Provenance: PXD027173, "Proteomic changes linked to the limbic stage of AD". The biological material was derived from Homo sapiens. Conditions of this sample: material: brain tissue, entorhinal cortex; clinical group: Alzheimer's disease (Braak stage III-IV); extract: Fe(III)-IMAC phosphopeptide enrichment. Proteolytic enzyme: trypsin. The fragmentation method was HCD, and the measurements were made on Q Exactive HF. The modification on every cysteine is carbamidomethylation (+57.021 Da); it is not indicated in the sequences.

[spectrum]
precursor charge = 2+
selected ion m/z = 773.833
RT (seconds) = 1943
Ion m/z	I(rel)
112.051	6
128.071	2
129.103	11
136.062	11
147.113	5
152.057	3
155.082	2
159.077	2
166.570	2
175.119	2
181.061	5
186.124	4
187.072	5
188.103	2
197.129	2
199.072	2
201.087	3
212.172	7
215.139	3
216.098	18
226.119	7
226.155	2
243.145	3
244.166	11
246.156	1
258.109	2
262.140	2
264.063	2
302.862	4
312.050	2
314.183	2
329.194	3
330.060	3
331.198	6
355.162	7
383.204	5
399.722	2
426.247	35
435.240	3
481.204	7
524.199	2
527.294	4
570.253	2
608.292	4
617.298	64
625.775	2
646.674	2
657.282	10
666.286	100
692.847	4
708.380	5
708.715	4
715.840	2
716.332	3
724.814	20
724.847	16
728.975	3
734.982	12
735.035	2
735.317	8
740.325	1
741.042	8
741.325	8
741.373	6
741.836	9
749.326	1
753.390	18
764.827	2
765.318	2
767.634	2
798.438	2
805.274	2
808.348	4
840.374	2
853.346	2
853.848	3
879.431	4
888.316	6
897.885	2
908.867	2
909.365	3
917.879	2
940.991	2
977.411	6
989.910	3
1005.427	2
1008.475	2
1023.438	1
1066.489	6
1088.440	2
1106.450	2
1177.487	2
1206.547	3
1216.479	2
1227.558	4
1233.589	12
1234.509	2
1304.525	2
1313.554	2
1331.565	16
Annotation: 175.119 is y1, 329.194 is y3, 426.247 is y4, 527.294 is y5, 753.390 is y7, 977.411 is y9, 1106.450 is y10, 1177.487 is y11, 1234.509 is y12, 1331.565 is y13, 666.286 is y13^2, 216.098 is b2, 570.253 is b6, 879.431 is y9-H3PO4, 1008.475 is y10-H3PO4, 1088.440 is y10-H2O, 1233.589 is y13-H3PO4, 1313.554 is y13-H2O, 617.298 is y13-H3PO4^2, 657.282 is y13-H2O^2, 199.072 is b2-NH3, 1023.438 is b11-H3PO4, 188.103 is a2, 724.847 is precursor-H3PO4^2, 764.827 is precursor-H2O^2, 765.318 is precursor-NH3^2, 155.082 is int. PG, 159.077 is int. EG-CO, 187.072 is int. EG, 201.087 is int. AE, 226.119 is int. QP, 258.109 is int. GAE, 355.162 is int. PGAE
Best candidate: SQPGAEGS[Phospho]PETPPGR
Estimated confidence: near certain
Could also be: none close
PTMs: phosphorylation on S8
Chemical formula: C60H96N19O27P
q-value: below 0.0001
Protein match: Muscarinic acetylcholine receptor M1 (CHRM1, P11229)
Residues: 244-258
Stretches of unproven order: S1-Q2, G7-S8, P9-E10, P13-G14